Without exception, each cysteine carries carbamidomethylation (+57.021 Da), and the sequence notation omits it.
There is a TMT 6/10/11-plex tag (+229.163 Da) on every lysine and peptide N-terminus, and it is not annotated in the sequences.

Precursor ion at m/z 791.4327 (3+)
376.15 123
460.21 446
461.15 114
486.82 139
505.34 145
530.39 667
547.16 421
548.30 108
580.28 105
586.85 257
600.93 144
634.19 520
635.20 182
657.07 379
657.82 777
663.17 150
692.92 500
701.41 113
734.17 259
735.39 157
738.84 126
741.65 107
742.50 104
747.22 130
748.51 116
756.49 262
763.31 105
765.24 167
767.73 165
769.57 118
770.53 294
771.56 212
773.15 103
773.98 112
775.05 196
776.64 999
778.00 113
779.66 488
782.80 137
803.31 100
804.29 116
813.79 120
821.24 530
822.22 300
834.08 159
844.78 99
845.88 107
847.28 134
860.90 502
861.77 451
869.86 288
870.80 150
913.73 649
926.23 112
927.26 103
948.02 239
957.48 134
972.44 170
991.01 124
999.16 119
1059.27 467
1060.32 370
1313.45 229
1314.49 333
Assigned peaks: y4 (460.21); y5 (547.16); y6 (634.19); y7 (747.22); y8 (834.08); y10 (1059.27); y10²⁺ (530.39); y11²⁺ (586.85); y15²⁺ (776.64); b4 (734.17); b5 (821.24); b10 (1313.45); b10²⁺ (657.82); b14²⁺ (869.86); b15²⁺ (913.73); b5-H2O (803.31); b14-H2O²⁺ (860.90); b16-H2O²⁺ (948.02); y4 M+1 (461.15); y5 M+1 (548.30); y6 M+1 (635.20); b5 M+1 (822.22); y10 M+1 (1060.32)
Assignment: LMLFSPPGQLPQSLSSPSTR [strong, 90%]
Elemental formula: C103[13C]4H175N26[15N]O31S | Precursor error: -0.4 ppm | Matched intensity: 55% | Bond coverage: 9 of 19 | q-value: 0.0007 | Taxon: Mus musculus

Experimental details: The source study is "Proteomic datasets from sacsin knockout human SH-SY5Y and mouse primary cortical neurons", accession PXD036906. The sample was sourced from Mus musculus. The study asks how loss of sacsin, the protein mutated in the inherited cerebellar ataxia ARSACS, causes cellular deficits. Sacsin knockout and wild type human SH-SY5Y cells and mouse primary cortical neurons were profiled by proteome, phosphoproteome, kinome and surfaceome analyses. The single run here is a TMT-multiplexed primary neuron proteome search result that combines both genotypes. Proteins were proteolysed with trypsin. Note that fragmentation was by CID. Fragment masses are of low resolution, good to about 0.5 m/z.